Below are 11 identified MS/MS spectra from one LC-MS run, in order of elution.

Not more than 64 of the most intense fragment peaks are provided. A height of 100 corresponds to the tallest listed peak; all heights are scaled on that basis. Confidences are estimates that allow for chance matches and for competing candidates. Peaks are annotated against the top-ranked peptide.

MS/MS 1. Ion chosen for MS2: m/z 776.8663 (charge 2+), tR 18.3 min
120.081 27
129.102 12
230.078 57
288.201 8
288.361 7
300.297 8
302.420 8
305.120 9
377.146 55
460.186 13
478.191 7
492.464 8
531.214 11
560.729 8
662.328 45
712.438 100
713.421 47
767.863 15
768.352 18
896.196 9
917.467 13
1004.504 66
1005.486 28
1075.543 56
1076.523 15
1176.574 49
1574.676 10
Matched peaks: imm. F at 120.08, y1-H2O at 129.10, b2 at 230.08, b3 at 377.15, b4-H2O at 460.19, b4 at 478.19, b5-H2O at 531.21, y11++ at 662.33, p-H2O++ at 767.86, p-NH3++ at 768.35, y7 at 917.47, y8 at 1004.50, y9 at 1075.54, y10 at 1176.57
Call: NDFTASEEEQVRK [0.90]
Precursor error: +1.0 ppm | Intensity explained: 63% | Species: Psylliodes chrysocephalus

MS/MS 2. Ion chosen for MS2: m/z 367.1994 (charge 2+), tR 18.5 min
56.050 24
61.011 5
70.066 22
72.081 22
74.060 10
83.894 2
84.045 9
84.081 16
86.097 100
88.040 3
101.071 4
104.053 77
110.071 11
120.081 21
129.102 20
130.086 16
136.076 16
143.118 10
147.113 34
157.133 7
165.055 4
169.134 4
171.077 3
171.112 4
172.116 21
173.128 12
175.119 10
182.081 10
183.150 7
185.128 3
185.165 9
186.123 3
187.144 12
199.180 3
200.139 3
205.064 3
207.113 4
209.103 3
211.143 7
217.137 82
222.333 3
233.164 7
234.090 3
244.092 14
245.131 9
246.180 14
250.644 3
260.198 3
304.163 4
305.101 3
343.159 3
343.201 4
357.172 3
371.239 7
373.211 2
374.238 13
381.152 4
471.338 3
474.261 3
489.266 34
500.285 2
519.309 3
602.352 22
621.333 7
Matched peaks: imm. V at 72.08, imm. K-NH3 at 84.08, imm. L/I at 86.10, imm. D at 88.04, imm. M at 104.05, y1-H2O at 129.10, y1-NH3 at 130.09, AV-CO internal at 143.12, y1 at 147.11, AV internal at 171.11, a2 at 217.14, DGA internal at 244.09, b2 at 245.13, y2 at 246.18, DGAV internal at 343.16, y4 at 374.24, y5 at 489.27, y6 at 602.35
Call: MLDGAVK [0.95]
Precursor error: +0.3 ppm | Intensity explained: 61% | Species: Psylliodes chrysocephalus

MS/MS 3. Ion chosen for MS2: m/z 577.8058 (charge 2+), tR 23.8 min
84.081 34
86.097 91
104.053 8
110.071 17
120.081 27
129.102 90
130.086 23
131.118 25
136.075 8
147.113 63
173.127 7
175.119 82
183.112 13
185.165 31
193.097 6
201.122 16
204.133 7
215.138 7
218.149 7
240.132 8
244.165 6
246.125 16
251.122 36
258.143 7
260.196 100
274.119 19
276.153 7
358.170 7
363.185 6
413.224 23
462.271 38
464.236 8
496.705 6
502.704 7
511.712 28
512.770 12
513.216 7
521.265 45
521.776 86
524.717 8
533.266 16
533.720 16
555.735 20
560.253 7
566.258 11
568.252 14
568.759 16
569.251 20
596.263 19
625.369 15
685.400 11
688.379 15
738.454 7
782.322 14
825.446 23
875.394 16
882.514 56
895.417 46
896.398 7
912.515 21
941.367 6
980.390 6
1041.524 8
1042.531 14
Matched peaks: imm. K-NH3 at 84.08, imm. L/I at 86.10, imm. H at 110.07, y1-H2O at 129.10, y1-NH3 at 130.09, y1 at 147.11, a2 at 173.13, b2-H2O at 183.11, b2 at 201.12, y2 at 260.20, y7++ at 413.22, y9++ at 521.27, b5 at 596.26, y6 at 688.38, y7 at 825.45, b8 at 895.42, y9 at 1041.52
Call: ISEHELADLK [0.99]
Precursor error: -0.7 ppm | Intensity explained: 44% | Species: Psylliodes chrysocephalus

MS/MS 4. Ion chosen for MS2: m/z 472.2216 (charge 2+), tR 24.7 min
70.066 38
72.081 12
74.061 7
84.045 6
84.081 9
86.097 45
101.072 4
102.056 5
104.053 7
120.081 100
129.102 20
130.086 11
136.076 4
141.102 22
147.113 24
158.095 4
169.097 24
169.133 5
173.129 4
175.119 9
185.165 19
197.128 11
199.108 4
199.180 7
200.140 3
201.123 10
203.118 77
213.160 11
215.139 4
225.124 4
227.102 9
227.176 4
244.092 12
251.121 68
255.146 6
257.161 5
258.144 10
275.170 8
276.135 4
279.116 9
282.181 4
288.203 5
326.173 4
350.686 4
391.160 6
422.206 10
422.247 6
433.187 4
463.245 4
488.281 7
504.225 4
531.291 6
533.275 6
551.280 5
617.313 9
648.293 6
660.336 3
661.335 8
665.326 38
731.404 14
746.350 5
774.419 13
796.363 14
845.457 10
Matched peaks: imm. E-H2O at 84.05, imm. K-NH3 at 84.08, imm. Q at 101.07, imm. E at 102.06, imm. M at 104.05, imm. F at 120.08, y1-H2O at 129.10, y1-NH3 at 130.09, y1 at 147.11, a2 at 251.12, y2-H2O at 257.16, y2-NH3 at 258.14, y2 at 275.17, b2 at 279.12, NEF internal at 391.16, y3 at 422.25, y4-H2O at 533.28, y4 at 551.28, y5-NH3 at 648.29, y5 at 665.33, y6 at 796.36
Call: FMNEFQK [0.99]
Precursor error: +1.8 ppm | Intensity explained: 44% | Species: Psylliodes chrysocephalus

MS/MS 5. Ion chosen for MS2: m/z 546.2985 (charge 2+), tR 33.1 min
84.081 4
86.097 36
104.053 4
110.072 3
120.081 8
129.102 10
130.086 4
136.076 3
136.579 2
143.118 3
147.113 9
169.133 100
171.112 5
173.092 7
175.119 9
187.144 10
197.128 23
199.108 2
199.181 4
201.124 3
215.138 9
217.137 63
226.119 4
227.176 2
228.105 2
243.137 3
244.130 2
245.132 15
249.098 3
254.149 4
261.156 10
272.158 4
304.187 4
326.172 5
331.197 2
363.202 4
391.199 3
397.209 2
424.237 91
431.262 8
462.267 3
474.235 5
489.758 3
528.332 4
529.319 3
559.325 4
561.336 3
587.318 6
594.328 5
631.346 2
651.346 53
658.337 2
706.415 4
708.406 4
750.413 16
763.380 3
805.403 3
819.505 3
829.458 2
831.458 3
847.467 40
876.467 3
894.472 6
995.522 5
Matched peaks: imm. K-NH3 at 84.08, imm. L/I at 86.10, imm. M at 104.05, y1-H2O at 129.10, y1-NH3 at 130.09, imm. Y at 136.08, GI-CO internal at 143.12, y1 at 147.11, PV-CO internal at 169.13, GI internal at 171.11, PV internal at 197.13, a2 at 217.14, y2-NH3 at 244.13, b2 at 245.13, PVG internal at 254.15, y2 at 261.16, GYGI internal at 391.20, y8++ at 424.24, y4 at 431.26, PVGYG internal at 474.24, y9++ at 489.76, PVGYGI internal at 587.32, y5 at 594.33, y6 at 651.35, y7 at 750.41, y8 at 847.47
Call: LMPVGYGINK [0.99]
Precursor error: -1.9 ppm | Intensity explained: 78% | Species: Psylliodes chrysocephalus

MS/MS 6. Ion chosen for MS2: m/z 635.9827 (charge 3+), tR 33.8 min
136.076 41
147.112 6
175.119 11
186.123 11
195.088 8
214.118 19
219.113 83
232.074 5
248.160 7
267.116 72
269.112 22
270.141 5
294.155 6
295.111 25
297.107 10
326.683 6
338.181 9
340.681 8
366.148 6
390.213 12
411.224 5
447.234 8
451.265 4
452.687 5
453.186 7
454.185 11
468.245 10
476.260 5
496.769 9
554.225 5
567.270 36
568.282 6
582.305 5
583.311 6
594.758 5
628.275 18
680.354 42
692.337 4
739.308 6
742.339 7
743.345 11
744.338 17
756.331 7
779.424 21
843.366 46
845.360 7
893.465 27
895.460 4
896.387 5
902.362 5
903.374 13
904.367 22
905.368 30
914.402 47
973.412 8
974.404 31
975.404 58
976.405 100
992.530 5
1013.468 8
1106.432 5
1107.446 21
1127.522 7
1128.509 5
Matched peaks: imm. Y at 136.08, y1 at 147.11, b2 at 195.09, y2 at 248.16, b3 at 294.16, b6++ at 340.68, b7++ at 390.21, y3 at 411.22, b8++ at 447.23, b4 at 454.19, y4 at 468.25, b9++ at 496.77, b5 at 567.27, y5 at 628.28, b6 at 680.35, y6-NH3 at 739.31, y6 at 756.33, b7 at 779.42, y7 at 843.37, b8 at 893.47, y8-H2O at 896.39, y8 at 914.40, b9 at 992.53, y9 at 1013.47, y10 at 1127.52
Call: GHVC(cam)IIVNVASQC(cam)GYTK [0.99]
Precursor error: +1.4 ppm | Intensity explained: 37%

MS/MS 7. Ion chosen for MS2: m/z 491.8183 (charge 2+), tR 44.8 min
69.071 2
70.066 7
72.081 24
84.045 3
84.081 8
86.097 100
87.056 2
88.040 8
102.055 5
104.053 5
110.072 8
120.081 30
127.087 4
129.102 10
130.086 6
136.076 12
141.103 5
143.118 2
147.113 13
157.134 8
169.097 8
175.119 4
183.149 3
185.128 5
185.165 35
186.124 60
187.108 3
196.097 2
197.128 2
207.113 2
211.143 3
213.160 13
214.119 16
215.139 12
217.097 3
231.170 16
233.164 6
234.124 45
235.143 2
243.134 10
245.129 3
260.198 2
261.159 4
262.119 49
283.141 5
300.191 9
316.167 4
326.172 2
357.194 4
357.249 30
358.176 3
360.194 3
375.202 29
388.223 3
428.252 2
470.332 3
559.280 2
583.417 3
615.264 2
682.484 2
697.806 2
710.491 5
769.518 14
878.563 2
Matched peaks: imm. P at 70.07, imm. V at 72.08, imm. K-NH3 at 84.08, imm. L/I at 86.10, a1 at 87.06, y1-H2O at 129.10, y1-NH3 at 130.09, y1 at 147.11, VS-H2O internal at 169.10, IP-CO internal at 183.15, VI-CO internal at 185.17, a2 at 186.12, VS internal at 187.11, IP internal at 211.14, VI internal at 213.16, b2 at 214.12, y2 at 260.20, b3-H2O at 283.14, SVI internal at 300.19, y3 at 357.25, y4 at 470.33, y5 at 583.42, y6 at 682.48, y7 at 769.52
Call: NVSVIIPIK [0.99]
Precursor error: -0.2 ppm | Intensity explained: 54% | Species: Psylliodes chrysocephalus

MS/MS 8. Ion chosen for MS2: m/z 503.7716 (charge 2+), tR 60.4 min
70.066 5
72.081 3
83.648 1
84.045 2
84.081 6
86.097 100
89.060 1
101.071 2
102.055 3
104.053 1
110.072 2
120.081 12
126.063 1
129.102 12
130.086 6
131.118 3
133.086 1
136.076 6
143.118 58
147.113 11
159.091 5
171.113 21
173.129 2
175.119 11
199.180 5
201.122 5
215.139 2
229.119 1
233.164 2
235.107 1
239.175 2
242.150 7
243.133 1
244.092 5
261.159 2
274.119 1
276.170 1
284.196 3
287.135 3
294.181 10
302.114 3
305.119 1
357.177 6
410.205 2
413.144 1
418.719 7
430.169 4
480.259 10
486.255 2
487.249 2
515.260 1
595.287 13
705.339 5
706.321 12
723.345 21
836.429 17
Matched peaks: imm. Q-NH3 at 84.05, imm. K-NH3 at 84.08, imm. L/I at 86.10, imm. Q at 101.07, imm. F at 120.08, y1-H2O at 129.10, y1-NH3 at 130.09, a2 at 143.12, y1 at 147.11, imm. W at 159.09, b2 at 171.11, IQ internal at 242.15, QD internal at 244.09, DW-CO internal at 274.12, y2-H2O at 276.17, b3 at 284.20, y2 at 294.18, DW internal at 302.11, IQD internal at 357.18, y6-NH3++ at 410.21, y6++ at 418.72, QDW internal at 430.17, y3 at 480.26, y4 at 595.29, y5-H2O at 705.34, y5-NH3 at 706.32, y5 at 723.35, y6 at 836.43
Call: GLIQDWFK [0.99]
Precursor error: +0.3 ppm | Intensity explained: 83% | Species: Psylliodes chrysocephalus

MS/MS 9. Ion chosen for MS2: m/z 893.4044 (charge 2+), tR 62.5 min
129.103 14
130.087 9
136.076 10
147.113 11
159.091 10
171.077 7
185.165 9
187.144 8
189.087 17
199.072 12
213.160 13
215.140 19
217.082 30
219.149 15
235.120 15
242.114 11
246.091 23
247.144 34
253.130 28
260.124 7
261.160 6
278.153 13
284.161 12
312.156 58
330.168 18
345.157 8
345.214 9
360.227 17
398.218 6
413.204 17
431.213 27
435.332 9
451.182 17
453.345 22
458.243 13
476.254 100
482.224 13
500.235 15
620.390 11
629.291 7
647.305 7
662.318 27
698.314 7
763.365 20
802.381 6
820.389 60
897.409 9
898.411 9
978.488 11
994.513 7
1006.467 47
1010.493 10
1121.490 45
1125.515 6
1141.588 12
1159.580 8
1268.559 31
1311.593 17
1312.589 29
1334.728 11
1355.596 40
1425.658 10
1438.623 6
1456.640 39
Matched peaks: y1-H2O at 129.10, y1-NH3 at 130.09, y1 at 147.11, imm. W at 159.09, TI-CO internal at 187.14, a2 at 189.09, b2-H2O at 199.07, TI internal at 215.14, b2 at 217.08, y2 at 278.15, b3-H2O at 312.16, b3 at 330.17, WGT internal at 345.16, b4-H2O at 413.20, b4 at 431.21, TSFD internal at 451.18, y4-H2O at 458.24, y4 at 476.25, b5-H2O at 500.24, b6-H2O at 647.31, y6 at 662.32, y7 at 763.37, y8-H2O at 802.38, y8 at 820.39, y9 at 1006.47, y10 at 1121.49, y11 at 1268.56, y12 at 1355.60, y13-H2O at 1438.62, y13 at 1456.64
Call: DTITSFDWGTGEPTMK [0.99]
Precursor error: +0.9 ppm | Intensity explained: 63% | Species: Psylliodes chrysocephalus

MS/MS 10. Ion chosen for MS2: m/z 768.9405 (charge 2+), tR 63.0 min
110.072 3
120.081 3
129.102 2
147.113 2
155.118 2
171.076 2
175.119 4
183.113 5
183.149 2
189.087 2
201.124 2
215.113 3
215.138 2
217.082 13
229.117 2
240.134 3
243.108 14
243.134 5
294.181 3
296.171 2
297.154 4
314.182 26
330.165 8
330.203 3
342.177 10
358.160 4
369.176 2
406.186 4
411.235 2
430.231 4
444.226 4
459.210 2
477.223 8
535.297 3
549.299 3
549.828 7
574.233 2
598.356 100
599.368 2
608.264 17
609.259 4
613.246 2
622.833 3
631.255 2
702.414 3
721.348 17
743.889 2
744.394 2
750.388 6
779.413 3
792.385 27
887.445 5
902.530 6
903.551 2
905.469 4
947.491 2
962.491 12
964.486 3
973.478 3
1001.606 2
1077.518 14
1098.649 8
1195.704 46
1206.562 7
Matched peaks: y1 at 175.12, SL-H2O internal at 183.11, SL internal at 201.12, a4 at 215.11, IT internal at 215.14, b4 at 243.11, EI internal at 243.13, VPP internal at 294.18, a5 at 314.18, b5 at 342.18, y10++ at 549.83, y11++ at 598.36, y6 at 702.41, y8 at 902.53, y9 at 1001.61, y10 at 1098.65, y11 at 1195.70
Call: GAGGVPPVSLAEITLR [0.90]
Precursor error: -0.5 ppm | Intensity explained: 51% | Species: Psylliodes chrysocephalus

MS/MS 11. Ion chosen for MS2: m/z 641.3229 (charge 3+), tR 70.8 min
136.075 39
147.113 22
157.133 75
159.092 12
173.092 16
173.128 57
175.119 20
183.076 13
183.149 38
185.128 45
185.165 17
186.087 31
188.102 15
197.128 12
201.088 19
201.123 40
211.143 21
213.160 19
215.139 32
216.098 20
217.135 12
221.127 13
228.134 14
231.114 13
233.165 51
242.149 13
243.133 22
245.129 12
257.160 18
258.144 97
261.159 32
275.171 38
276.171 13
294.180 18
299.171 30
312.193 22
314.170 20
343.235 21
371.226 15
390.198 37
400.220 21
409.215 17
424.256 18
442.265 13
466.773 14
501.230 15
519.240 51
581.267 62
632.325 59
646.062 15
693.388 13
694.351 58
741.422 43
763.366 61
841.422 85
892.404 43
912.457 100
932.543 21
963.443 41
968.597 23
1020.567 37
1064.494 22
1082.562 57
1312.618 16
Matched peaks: y1 at 147.11, a2 at 157.13, b2 at 185.13, y2-H2O at 257.16, y2-NH3 at 258.14, y2 at 275.17, TPI-H2O internal at 294.18, b3 at 299.17, TPI internal at 312.19, y3 at 390.20, b4 at 400.22, y4-H2O at 501.23, y4 at 519.24, y5 at 632.33, b7-H2O at 693.39, y6 at 763.37, y7 at 892.40, y8 at 963.44, y9 at 1064.49, y11 at 1312.62
Call: ALNTPITFTAEMLEDQK [0.99]
Precursor error: -1.8 ppm | Intensity explained: 38% | Species: Psylliodes chrysocephalus

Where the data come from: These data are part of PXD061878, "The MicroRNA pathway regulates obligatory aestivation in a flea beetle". Organism of origin: Psylliodes chrysocephalus. Sample conditions: material: whole body, adult females (pool of 4). Protein digestion was performed with trypsin. Fragment spectra were generated by HCD and measured on Q Exactive.